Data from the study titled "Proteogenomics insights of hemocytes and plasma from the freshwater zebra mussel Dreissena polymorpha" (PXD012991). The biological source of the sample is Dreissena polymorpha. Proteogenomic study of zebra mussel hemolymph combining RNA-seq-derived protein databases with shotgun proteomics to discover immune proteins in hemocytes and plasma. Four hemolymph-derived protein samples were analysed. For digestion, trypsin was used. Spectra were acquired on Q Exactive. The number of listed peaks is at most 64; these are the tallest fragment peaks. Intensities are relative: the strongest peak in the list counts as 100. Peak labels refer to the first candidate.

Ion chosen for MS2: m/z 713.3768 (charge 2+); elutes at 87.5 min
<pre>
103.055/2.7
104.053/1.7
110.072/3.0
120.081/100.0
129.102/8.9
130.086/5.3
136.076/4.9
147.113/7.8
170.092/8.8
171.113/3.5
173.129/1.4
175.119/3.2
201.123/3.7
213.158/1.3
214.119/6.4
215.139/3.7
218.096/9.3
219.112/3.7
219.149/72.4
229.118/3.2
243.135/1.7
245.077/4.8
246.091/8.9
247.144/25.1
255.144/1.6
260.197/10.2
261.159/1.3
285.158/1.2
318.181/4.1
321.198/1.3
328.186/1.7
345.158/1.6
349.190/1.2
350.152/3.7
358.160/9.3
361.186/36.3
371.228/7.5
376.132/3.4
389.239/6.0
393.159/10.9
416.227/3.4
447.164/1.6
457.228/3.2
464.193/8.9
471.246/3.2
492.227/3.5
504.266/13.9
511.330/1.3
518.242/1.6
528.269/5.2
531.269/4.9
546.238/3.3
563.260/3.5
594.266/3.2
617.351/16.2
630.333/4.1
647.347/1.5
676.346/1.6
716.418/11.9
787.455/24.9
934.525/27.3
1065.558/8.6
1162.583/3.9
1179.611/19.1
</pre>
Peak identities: y1 +K = 147.113, y2 +L = 260.197, y3 +E = 389.239, y4 +D = 504.266, y5 +L = 617.351, y6 +V = 716.418, y7 +A = 787.455, y8 +F = 934.525, y9 +M = 1065.558, y10 +N = 1179.611, b2 +FV = 247.144, b3 +N = 361.186, b4 +M = 492.227, y1-18 = 129.102, y1-17 = 130.086, y3-18 = 371.228, y10-17 = 1162.583, a2 = 219.149, int AV = 171.113, int LD-28 = 201.123, int VL = 213.158, int VN = 214.119, int EL-28 = 215.139, int NM-28 = 218.096, int FA = 219.112, int LD = 229.118, int EL = 243.135, int DE = 245.077, int NM = 246.091, int FAV = 318.181, int VLD = 328.186, int VNM = 345.158, int MFA = 350.152, int LDE = 358.160, int NMF = 393.159, int VLDE = 457.228, int NMFA = 464.193, int LDEL = 471.246, immonium M = 104.053, immonium F = 120.081
Hits:
- FVNMFAVLDELK [very strong]
Modified residues: none
Error: +1.2 ppm
Share of listed intensity explained: 88%
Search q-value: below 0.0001
Species: Dreissena polymorpha
Observed mass: 1424.739 Da